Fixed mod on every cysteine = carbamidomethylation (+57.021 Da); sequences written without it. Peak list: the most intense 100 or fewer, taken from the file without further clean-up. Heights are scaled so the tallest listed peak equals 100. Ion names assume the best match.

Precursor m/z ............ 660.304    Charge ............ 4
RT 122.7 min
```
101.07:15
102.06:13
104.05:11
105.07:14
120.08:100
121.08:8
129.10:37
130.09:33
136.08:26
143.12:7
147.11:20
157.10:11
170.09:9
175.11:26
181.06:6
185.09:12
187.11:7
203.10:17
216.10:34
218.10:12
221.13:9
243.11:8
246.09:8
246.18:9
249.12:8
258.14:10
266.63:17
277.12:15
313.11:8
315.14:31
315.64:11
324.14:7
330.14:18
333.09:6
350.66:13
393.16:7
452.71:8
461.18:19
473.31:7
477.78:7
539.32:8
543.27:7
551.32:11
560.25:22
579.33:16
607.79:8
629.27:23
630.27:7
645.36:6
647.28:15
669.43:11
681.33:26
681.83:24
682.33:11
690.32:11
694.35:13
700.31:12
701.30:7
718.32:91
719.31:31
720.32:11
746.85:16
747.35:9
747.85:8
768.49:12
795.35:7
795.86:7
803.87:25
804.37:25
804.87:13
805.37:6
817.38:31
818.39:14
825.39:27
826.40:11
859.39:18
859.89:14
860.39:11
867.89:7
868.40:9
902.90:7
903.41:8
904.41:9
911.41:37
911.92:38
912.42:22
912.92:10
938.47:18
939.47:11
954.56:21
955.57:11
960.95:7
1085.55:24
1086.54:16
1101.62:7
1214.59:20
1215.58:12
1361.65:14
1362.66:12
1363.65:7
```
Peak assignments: 120.08 -> imm F | 718.32 -> b7 | 911.92 -> y14^2 M+1 | 129.10 -> y1-H2O | 911.41 -> y14^2 | 216.10 -> int. SQ | 130.09 -> y1-NH3 | 315.14 -> b6-H2O^2 | 719.31 -> b7 M+1 | 817.38 -> b8 | 825.39 -> y6 | 681.33 -> y10^2 | 804.37 -> y12^2 M+1 | 803.87 -> y12^2 | 1085.55 -> y8 | 681.83 -> y10^2 M+1 | 629.27 -> b6-H2O | 560.25 -> b5 | 912.42 -> y14^2 M+2 | 1214.59 -> y9 | 147.11 -> y1 | 461.18 -> b4 | 859.39 -> y13-NH3^2 | 938.47 -> y7 | 330.14 -> int. SQN | 579.33 -> y4 | 1086.54 -> y8 M+1 | 746.85 -> y11^2 | 277.12 -> int. FE | 101.07 -> imm Q | 647.28 -> b6 | 818.39 -> b8 M+1 | 859.89 -> y13-NH3^2 M+1 | 1361.65 -> y10 | 804.87 -> y12^2 M+2 | 350.66 -> b7-H2O^2 | 694.35 -> y5 | 102.06 -> imm E | 700.31 -> b7-H2O | 1215.58 -> y9 M+1 | 218.10 -> int. NM-CO | 1362.66 -> y10 M+1 | 682.33 -> y10^2 M+2 | 860.39 -> y13-NH3^2 M+2 | 939.47 -> y7 M+1 | 690.32 -> a7 | 104.05 -> imm M | 315.64 -> b6-H2O^2 M+1 | 720.32 -> b7 M+2 | 912.92 -> y14^2 M+3 | 258.14 -> y2-H2O | 747.35 -> y11^2 M+1 | 868.40 -> y13^2 M+1 | 904.41 -> b9 | 246.09 -> int. NM | 249.12 -> int. FE-CO | 607.79 -> y9^2 | 452.71 -> b9^2 | 243.11 -> int. QN | 121.08 -> imm F M+1 | 747.85 -> y11^2 M+2 | 903.41 -> y14-NH3^2 M+1 | 960.95 -> y15^2 | 543.27 -> y8^2 | 393.16 -> int. NMF | 795.35 -> y12-NH3^2 | 867.89 -> y13^2 | 795.86 -> y12-NH3^2 M+1 | 902.90 -> y14-NH3^2 | 324.14 -> b6^2 | 187.11 -> int. VS | 333.09 -> int. GDC
Sequence: KGDCVSAVSQNMFEFLMDRFEK 99%
Modified residues: only the fixed ones
Calculated mass: 2637.2026 Da
Bond coverage: 16 of 21
Taxon: Mus musculus
Neutral mass: 2637.187 Da
Order taken from the database: K1-C4, R19-E21

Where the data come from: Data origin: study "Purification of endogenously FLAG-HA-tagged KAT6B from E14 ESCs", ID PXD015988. Material from Mus musculus was analysed. Recorded for this sample: strain: E14 embryonic stem cells; material: nuclear extract; genotype: endogenous N-terminal FLAG-HA-tagged Kat6b; treatment: FLAG affinity purification, bait KAT6B; extract: anti-FLAG pull-down eluate, in-gel trypsin digest. Protease: trypsin. MS/MS on Orbitrap Fusion Lumos, fragmentation by HCD.